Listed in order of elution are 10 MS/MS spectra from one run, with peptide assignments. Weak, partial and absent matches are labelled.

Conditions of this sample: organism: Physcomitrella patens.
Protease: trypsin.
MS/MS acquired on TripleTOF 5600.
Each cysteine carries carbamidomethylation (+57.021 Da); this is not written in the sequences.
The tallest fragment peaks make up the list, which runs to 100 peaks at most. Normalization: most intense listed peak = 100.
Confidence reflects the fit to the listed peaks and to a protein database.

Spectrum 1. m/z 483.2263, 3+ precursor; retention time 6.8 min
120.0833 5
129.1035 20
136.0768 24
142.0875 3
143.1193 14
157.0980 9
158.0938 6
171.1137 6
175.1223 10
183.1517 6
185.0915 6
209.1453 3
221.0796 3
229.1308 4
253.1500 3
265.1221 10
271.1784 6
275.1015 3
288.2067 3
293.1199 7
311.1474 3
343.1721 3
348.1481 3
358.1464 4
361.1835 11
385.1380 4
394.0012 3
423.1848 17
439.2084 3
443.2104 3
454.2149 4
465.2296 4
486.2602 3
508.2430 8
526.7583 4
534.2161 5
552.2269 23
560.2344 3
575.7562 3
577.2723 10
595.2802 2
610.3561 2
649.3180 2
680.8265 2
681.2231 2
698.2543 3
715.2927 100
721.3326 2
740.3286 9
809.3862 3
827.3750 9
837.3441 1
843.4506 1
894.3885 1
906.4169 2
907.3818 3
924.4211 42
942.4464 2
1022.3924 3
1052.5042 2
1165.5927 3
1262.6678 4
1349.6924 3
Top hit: SPIKPSYS(ph)FGER
Confidence in the match: 0.98
Formula: C62H95N16O22P
Calculated monoisotopic mass: 1446.6544 Da
Precursor mass error: +1.8 ppm
Matched intensity: 37%
Observed mass: 1446.657 Da
Order not fixed by the main ion series: P5-S6, Y7-S8, G10-E11
Peak assignments:
175.1223 y1+
361.1835 y3+
508.2430 y4+
1022.3924 y8+
575.7562 y9++
680.8265 y11++
454.2149 y11+++
185.0915 b2+
610.3561 b6+
158.0938 y1-NH3+
343.1721 y3-H2O+
577.2723 y5-H3PO4+
740.3286 y6-H3PO4+
827.3750 y7-H3PO4+
924.4211 y8-H3PO4+
1052.5042 y9-H3PO4+
526.7583 y9-H3PO4++
1165.5927 y10-H3PO4+
1262.6678 y11-H3PO4+
157.0980 a2+
120.0833 imm. F
136.0768 imm. Y

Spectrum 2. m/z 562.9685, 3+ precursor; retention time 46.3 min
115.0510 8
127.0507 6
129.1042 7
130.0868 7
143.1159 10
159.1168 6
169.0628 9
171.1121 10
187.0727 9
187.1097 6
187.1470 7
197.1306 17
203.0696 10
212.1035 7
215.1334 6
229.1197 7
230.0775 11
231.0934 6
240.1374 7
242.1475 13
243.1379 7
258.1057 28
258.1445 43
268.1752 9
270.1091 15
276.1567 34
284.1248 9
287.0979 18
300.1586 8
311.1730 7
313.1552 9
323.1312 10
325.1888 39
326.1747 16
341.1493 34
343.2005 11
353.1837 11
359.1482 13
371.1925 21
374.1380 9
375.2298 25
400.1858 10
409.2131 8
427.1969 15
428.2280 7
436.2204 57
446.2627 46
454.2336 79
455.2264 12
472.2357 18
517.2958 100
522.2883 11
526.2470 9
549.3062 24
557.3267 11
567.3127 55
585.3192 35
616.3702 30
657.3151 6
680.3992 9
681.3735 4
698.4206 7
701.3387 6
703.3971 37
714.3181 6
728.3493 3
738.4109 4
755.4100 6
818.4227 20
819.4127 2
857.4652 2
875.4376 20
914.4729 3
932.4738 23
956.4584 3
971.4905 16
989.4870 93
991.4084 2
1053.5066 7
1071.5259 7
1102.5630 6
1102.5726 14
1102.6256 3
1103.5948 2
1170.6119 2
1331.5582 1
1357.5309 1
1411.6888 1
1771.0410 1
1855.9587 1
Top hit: EGAITIIGGGDSVAAVEK
Confidence in the match: 0.99
Formula: C72H123N19O27
Calculated monoisotopic mass: 1685.8836 Da
Precursor mass error: +0.1 ppm
Matched intensity: 65%
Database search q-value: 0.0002
Observed mass: 1685.884 Da
Order not fixed by the main ion series: E1-G2, E17-K18
Peak assignments:
276.1567 y2+
375.2298 y3+
446.2627 y4+
517.2958 y5+
616.3702 y6+
703.3971 y7+
818.4227 y8+
875.4376 y9+
932.4738 y10+
989.4870 y11+
1102.5726 y12+
187.0727 b2+
258.1057 b3+
371.1925 b4+
472.2357 b5+
585.3192 b6+
698.4206 b7+
1071.5259 b12+
1170.6119 b13+
130.0868 y1-NH3+
258.1445 y2-H2O+
343.2005 y7-H2O++
914.4729 y10-H2O+
971.4905 y11-H2O+
169.0628 b2-H2O+
353.1837 b4-H2O+
454.2336 b5-H2O+
567.3127 b6-H2O+
680.3992 b7-H2O+
1053.5066 b12-H2O+
557.3267 a6+
115.0510 GG internal
143.1159 IG-CO internal
171.1121 IG internal
229.1197 VE internal
230.0775 GGD internal
242.1475 GAI internal
287.0979 GGGD internal

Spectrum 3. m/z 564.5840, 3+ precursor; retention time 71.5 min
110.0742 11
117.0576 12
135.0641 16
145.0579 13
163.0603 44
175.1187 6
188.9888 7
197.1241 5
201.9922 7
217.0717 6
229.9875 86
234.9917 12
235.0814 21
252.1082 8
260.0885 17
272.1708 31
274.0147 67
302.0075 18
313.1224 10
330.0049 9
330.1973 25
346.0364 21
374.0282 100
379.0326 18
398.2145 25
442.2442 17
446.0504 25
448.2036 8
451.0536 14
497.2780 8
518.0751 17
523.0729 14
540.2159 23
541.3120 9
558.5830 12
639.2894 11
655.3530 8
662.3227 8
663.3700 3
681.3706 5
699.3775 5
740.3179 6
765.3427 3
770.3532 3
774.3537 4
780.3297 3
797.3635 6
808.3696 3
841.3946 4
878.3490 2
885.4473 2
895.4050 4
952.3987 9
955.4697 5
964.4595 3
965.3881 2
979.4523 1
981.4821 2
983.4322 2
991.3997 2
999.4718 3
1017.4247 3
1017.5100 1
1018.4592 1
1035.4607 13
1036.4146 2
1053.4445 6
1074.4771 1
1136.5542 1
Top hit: SGDVVHNADGTVTS(ph)PR
Confidence in the match: 0.90
Not ruled out: SGDVVHNADGTVT(ph)SPR (confidence 0.10)
Formula: C65H107N22O29P
Calculated monoisotopic mass: 1690.7312 Da
Precursor mass error: -0.6 ppm
Matched intensity: 25%
Observed mass: 1690.730 Da
Order not fixed by the main ion series: S1-G2, V4-N7, A8-D9, T13-S14
Peak assignments (first sequence):
175.1187 y1+
272.1708 y2+
540.2159 y4+
639.2894 y5+
797.3635 y7+
983.4322 y9+
774.3537 y14++
145.0579 b2+
260.0885 b3+
895.4050 b9+
448.2036 b9++
952.3987 b10+
1053.4445 b11+
442.2442 y4-H3PO4+
541.3120 y5-H3PO4+
699.3775 y7-H3PO4+
780.3297 y7-NH3+
885.4473 y9-H3PO4+
999.4718 y10-H3PO4+
1136.5542 y11-H3PO4+
765.3427 y14-H2O++
878.3490 b9-NH3+
1035.4607 b11-H2O+
1036.4146 b11-NH3+
558.5830 p-H2O+++
110.0742 imm. H

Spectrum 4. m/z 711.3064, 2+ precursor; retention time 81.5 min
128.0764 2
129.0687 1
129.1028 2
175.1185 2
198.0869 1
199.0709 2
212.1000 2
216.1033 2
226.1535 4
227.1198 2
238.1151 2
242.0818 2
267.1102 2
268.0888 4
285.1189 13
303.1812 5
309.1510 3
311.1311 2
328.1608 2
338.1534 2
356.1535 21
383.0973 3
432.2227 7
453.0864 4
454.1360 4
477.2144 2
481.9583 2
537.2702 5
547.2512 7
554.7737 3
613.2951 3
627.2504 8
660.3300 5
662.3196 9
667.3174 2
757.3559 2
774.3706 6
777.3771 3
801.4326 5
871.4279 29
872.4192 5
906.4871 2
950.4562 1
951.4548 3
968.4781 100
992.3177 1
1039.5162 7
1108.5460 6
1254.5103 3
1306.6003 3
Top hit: TNS(ph)APPNLDEQR
Confidence in the match: 0.99
Formula: C54H89N18O25P
Calculated monoisotopic mass: 1420.5984 Da
Precursor mass error: -0.1 ppm
Matched intensity: 77%
Observed mass: 1420.598 Da
Order not fixed by the main ion series: T1-S3
Peak assignments:
175.1185 y1+
303.1812 y2+
432.2227 y3+
547.2512 y4+
660.3300 y5+
774.3706 y6+
871.4279 y7+
968.4781 y8+
1039.5162 y9+
383.0973 b3+
454.1360 b4+
757.3559 y6-NH3+
950.4562 y8-H2O+
951.4548 y8-NH3+
1108.5460 y10-H3PO4+
554.7737 y10-H3PO4++
198.0869 b2-H2O+
199.0709 b2-NH3+
285.1189 b3-H3PO4+
356.1535 b4-H3PO4+
777.3771 b8-H3PO4+
662.3196 p-H3PO4++
537.2702 PPNLD internal

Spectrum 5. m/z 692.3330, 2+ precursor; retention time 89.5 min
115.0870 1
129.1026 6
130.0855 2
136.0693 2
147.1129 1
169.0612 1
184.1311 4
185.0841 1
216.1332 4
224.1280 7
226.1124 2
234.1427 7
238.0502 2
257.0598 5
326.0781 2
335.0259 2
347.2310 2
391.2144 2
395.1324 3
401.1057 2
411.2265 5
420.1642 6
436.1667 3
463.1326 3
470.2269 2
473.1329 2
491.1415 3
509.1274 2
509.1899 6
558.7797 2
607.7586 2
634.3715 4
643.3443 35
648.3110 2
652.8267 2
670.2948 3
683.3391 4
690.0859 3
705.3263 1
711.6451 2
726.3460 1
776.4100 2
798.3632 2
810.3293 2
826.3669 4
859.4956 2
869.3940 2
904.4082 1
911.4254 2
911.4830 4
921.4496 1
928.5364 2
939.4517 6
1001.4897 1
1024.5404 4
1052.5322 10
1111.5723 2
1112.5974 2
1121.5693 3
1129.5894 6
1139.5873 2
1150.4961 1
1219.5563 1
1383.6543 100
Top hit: M(ox)PTVQPS(ph)ISLSK
Confidence in the match: 0.50
Not ruled out: M(ox)PTVQPSIS(ph)LSK (confidence 0.20); M(ox)PT(ph)VQPSISLSK (confidence 0.15)
Observed mass: 1382.651 Da
Peak assignments (first sequence):
147.1129 y1+
234.1427 y2+
347.2310 y3+
939.4517 y8+
470.2269 y8++
1139.5873 y10+
129.1026 y1-H2O+
130.0855 y1-NH3+
216.1332 y2-H2O+
921.4496 y8-H2O+
1121.5693 y10-H2O+
1052.5322 b10-H3PO4+
1219.5563 b11-H2O+
643.3443 p-H3PO4++
683.3391 p-H2O++
1383.6543 p+

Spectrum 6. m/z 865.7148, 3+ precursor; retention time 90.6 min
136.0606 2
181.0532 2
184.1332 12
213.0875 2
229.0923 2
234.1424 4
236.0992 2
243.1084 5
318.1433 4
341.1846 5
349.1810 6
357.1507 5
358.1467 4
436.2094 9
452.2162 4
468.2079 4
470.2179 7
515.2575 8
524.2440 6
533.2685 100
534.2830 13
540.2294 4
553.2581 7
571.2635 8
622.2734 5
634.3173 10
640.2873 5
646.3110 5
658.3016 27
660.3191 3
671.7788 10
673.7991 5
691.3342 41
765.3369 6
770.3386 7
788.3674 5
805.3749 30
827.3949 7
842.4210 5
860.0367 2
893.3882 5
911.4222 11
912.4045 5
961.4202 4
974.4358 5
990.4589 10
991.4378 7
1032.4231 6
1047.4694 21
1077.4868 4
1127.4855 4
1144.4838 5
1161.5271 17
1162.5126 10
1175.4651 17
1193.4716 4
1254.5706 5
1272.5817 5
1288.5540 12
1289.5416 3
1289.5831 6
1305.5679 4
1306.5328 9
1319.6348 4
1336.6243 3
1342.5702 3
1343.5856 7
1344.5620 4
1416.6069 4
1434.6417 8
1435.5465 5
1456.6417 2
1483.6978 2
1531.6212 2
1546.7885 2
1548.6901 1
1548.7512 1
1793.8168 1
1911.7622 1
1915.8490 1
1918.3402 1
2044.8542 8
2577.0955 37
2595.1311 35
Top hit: TPAATESPSS(ph)PSLQNGGQNGTPSSSR
Confidence in the match: 0.70
Not ruled out: TPAATESPS(ph)SPSLQNGGQNGTPSSSR (confidence 0.25)
Observed mass: 2594.123 Da
Peak assignments (first sequence):
349.1810 y3+
436.2094 y4+
533.2685 y5+
634.3173 y6+
691.3342 y7+
805.3749 y8+
990.4589 y10+
1047.4694 y11+
524.2440 y11++
1161.5271 y12+
1289.5831 y13+
341.1846 b4+
571.2635 b6+
658.3016 b7+
1193.4716 b12+
1306.5328 b13+
1434.6417 b14+
515.2575 y5-H2O+
788.3674 y8-NH3+
1144.4838 y12-NH3+
1272.5817 y13-NH3+
553.2581 b6-H2O+
640.2873 b7-H2O+
911.4222 b10-H3PO4+
1175.4651 b12-H2O+
1288.5540 b13-H2O+
1336.6243 b14-H3PO4+
1416.6069 b14-H2O+
1531.6212 b15-NH3+
2044.8542 b21-H2O+
860.0367 p-NH3+++
2595.1311 p+
229.0923 NGG internal
243.1084 QN internal
357.1507 QNGG internal

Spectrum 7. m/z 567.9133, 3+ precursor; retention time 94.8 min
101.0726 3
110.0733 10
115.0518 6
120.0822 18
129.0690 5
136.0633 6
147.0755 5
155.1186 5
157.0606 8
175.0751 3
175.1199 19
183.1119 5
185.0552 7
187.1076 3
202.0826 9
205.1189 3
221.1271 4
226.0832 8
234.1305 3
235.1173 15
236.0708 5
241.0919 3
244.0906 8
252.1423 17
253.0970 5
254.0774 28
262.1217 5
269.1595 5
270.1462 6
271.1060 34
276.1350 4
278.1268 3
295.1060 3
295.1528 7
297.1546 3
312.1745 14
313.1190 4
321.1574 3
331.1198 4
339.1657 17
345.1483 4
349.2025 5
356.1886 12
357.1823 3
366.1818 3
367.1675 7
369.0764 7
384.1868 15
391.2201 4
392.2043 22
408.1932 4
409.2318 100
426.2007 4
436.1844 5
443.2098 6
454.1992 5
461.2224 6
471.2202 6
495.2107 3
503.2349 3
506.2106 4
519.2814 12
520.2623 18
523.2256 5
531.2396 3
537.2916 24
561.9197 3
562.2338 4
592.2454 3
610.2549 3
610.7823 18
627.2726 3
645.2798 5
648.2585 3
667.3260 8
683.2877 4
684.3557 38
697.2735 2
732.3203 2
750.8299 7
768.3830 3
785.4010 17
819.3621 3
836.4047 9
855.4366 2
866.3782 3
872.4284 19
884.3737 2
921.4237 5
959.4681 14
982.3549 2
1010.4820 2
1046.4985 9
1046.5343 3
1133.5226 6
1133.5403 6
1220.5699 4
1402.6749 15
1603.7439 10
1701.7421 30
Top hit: SNS(ph)LSSSSSTFQPHR
Confidence in the match: 0.99
Formula: C66H105N22O29P
Calculated monoisotopic mass: 1700.7155 Da
Precursor mass error: +1.5 ppm
Matched intensity: 60%
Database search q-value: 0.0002
Observed mass: 1700.718 Da
Order not fixed by the main ion series: S1-N2
Peak assignments:
175.1199 y1+
312.1745 y2+
409.2318 y3+
205.1189 y3++
537.2916 y4+
684.3557 y5+
785.4010 y6+
872.4284 y7+
959.4681 y8+
1046.4985 y9+
1133.5403 y10+
1220.5699 y11+
610.7823 y11++
667.3260 y12++
750.8299 y13++
202.0826 b2+
369.0764 b3+
295.1528 y2-NH3+
391.2201 y3-H2O+
392.2043 y3-NH3+
519.2814 y4-H2O+
520.2623 y4-NH3+
768.3830 y6-NH3+
1402.6749 y13-H3PO4+
185.0552 b2-NH3+
271.1060 b3-H3PO4+
384.1868 b4-H3PO4+
471.2202 b5-H3PO4+
645.2798 b7-H3PO4+
732.3203 b8-H3PO4+
819.3621 b9-H3PO4+
561.9197 p-H2O+++
562.2338 p-NH3+++
235.1173 PH internal
276.1350 FQ internal
110.0733 imm. H
120.0822 imm. F

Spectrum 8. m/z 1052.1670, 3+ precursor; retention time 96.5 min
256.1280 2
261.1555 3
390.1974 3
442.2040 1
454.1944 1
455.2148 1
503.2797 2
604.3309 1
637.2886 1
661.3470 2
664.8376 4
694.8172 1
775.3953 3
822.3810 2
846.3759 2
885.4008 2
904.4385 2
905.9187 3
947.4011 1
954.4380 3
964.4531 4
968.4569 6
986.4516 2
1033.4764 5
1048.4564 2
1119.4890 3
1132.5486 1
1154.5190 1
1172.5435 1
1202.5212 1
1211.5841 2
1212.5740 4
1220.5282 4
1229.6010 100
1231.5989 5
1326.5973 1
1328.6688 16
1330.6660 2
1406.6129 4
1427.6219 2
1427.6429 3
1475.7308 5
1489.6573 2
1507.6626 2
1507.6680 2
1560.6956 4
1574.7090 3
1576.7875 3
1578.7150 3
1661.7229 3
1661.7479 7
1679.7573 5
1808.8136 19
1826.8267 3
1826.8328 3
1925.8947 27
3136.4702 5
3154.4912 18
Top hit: YAPGPSDGTTTATWTATFVPVEENGTLENK
Confidence in the match: 0.99
Formula: C139H208N34O50
Calculated monoisotopic mass: 3153.4779 Da
Precursor mass error: +0.4 ppm
Matched intensity: 82%
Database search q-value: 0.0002
Observed mass: 3153.479 Da
Order not fixed by the main ion series: Y1-T9, N29-K30
Peak assignments:
261.1555 y2+
390.1974 y3+
503.2797 y4+
604.3309 y5+
661.3470 y6+
775.3953 y7+
904.4385 y8+
1033.4764 y9+
1132.5486 y10+
1229.6010 y11+
1328.6688 y12+
664.8376 y12++
1475.7308 y13+
1576.7875 y14+
846.3759 b9+
947.4011 b10+
1048.4564 b11+
1119.4890 b12+
1220.5282 b13+
1406.6129 b14+
1507.6680 b15+
1578.7150 b16+
1679.7573 b17+
1826.8267 b18+
1925.8947 b19+
1211.5841 y11-H2O+
1212.5740 y11-NH3+
1326.5973 y25-NH3++
1202.5212 b13-H2O+
1489.6573 b15-H2O+
1560.6956 b16-H2O+
1661.7479 b17-H2O+
1808.8136 b18-H2O+
3154.4912 p+
454.1944 PGPSD internal
455.2148 PVEE internal

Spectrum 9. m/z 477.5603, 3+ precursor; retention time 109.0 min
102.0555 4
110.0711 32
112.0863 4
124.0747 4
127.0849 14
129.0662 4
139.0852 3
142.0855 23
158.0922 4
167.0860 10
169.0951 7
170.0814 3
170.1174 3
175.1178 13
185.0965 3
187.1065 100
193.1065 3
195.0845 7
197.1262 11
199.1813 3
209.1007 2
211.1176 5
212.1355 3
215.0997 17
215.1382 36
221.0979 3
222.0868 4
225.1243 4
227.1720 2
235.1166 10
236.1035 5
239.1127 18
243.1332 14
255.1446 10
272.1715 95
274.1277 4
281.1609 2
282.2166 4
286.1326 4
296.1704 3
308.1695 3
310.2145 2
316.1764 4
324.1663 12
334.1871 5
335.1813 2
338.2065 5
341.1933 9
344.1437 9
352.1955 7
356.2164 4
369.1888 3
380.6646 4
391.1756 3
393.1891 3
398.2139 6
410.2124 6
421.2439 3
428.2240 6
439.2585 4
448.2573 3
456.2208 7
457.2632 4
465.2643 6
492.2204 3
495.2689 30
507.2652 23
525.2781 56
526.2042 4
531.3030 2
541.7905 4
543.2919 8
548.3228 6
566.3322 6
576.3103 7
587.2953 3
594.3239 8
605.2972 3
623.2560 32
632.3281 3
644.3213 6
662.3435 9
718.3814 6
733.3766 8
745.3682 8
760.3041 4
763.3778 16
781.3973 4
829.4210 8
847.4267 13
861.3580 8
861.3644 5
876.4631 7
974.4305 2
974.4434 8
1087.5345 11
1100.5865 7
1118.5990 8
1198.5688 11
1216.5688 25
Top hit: DVEIITHPSS(ph)PR
Confidence in the match: 0.95
Formula: C58H96N17O23P
Calculated monoisotopic mass: 1429.6603 Da
Precursor mass error: -0.8 ppm
Matched intensity: 63%
Observed mass: 1429.659 Da
Order not fixed by the main ion series: D1-V2, S9-S10
Peak assignments:
175.1178 y1+
272.1715 y2+
526.2042 y4+
623.2560 y5+
760.3041 y6+
380.6646 y6++
861.3644 y7+
974.4434 y8+
1087.5345 y9+
1216.5688 y10+
215.0997 b2+
344.1437 b3+
158.0922 y1-NH3+
255.1446 y2-NH3+
341.1933 y3-H3PO4+
428.2240 y4-H3PO4+
525.2781 y5-H3PO4+
662.3435 y6-H3PO4+
763.3778 y7-H3PO4+
876.4631 y8-H3PO4+
1118.5990 y10-H3PO4+
1198.5688 y10-H2O+
187.1065 a2+
197.1262 IT-H2O internal
211.1176 TH-CO internal
215.1382 IT internal
225.1243 EI-H2O internal
235.1166 HP internal
239.1127 TH internal
243.1332 EI internal
334.1871 ITH-H2O internal
338.2065 EII-H2O internal
352.1955 ITH internal
356.2164 EII internal
457.2632 EIIT internal
102.0555 imm. E
110.0711 imm. H
112.0863 imm. R-NH3

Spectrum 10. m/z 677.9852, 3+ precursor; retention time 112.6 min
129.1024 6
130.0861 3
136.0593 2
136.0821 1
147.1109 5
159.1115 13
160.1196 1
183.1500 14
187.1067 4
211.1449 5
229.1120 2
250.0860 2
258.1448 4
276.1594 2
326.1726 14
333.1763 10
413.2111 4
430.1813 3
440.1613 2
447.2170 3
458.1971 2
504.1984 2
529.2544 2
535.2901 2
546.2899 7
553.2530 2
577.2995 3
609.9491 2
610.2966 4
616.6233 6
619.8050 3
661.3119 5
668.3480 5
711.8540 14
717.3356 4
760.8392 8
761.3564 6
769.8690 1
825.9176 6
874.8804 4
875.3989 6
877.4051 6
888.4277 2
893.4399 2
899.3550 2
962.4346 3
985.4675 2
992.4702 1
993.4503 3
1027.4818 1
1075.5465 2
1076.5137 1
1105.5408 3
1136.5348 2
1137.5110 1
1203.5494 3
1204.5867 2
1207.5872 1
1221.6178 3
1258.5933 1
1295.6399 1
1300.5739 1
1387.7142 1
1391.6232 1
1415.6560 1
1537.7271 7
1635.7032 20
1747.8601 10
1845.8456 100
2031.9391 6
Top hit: SVPLDSPPRPSS(ph)ADVNGEK
Confidence in the match: 0.75
Not ruled out: SVPLDSPPRPS(ph)SADVNGEK (confidence 0.20)
Observed mass: 2030.934 Da
Peak assignments (first sequence):
147.1109 y1+
276.1594 y2+
333.1763 y3+
447.2170 y4+
546.2899 y5+
661.3119 y6+
899.3550 y8+
717.3356 y13++
760.8392 y14++
1635.7032 y15+
874.8804 y16++
1845.8456 y17+
187.1067 b2+
1300.5739 b12+
129.1024 y1-H2O+
130.0861 y1-NH3+
258.1448 y2-H2O+
529.2544 y5-NH3+
985.4675 y10-H3PO4+
619.8050 y12-H3PO4++
1415.6560 y13-H2O+
668.3480 y13-H3PO4++
711.8540 y14-H3PO4++
1537.7271 y15-H3PO4+
825.9176 y16-H3PO4++
1747.8601 y17-H3PO4+
159.1115 a2+
2031.9391 p+
183.1500 PL-CO internal
211.1449 PL internal
326.1726 PLD internal